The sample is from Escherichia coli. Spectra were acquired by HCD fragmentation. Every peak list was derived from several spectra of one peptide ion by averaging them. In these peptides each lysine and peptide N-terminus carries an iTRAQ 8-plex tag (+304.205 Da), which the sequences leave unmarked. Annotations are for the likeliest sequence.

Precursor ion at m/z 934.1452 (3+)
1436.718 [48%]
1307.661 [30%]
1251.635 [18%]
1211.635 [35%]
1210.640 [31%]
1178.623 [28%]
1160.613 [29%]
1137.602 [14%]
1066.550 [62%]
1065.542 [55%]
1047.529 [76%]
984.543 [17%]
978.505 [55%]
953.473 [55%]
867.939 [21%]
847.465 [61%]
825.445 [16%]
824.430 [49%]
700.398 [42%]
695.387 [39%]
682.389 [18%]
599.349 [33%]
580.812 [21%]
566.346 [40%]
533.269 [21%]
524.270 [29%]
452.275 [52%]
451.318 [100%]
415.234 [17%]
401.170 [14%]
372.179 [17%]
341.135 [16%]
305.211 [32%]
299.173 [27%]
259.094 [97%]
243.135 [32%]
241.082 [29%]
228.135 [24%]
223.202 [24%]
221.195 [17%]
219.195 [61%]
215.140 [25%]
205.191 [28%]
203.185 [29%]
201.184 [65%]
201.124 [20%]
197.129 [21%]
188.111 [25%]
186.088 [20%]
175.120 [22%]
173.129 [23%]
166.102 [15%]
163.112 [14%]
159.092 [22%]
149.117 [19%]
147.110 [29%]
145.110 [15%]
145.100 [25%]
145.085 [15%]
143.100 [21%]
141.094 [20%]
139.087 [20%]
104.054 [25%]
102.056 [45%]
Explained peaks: y1 451.318, int EE 259.094, b6-H2O 1047.529, y6 1066.550, b4 847.465, b5 978.505, b6 1065.542, y5 953.473, y4 824.430, b9 1436.718, immonium E 102.056, b3 700.398, y2 566.346, y3 695.387, b2 599.349, intact tag 305.211, int IE 243.135, b8 1307.661, int EE-H2O 241.082, b7-H2O 1160.613, b7 1178.623, int INA 299.173, immonium M 104.054, int IE-CO 215.140, int IN 228.135, int SI-CO 173.129, int SI 201.124, int NA 186.088, b3-H2O 682.389, y8 1251.635, int IEE 372.179, y4 M+1 825.445, y7 1137.602
Plausible peptides:
1. FFTFMSIEEINALEEEDK [0.99]
Elemental formula: C113[13C]14H194N26[15N]2O40S | Bonds covered: 16 of 17 | Protein: Tyrosine--tRNA ligase (tyrS, P0AGJ9) | Position in protein: 274-291 | Protein's organism: Escherichia coli | Stretches of unproven order: F1-F2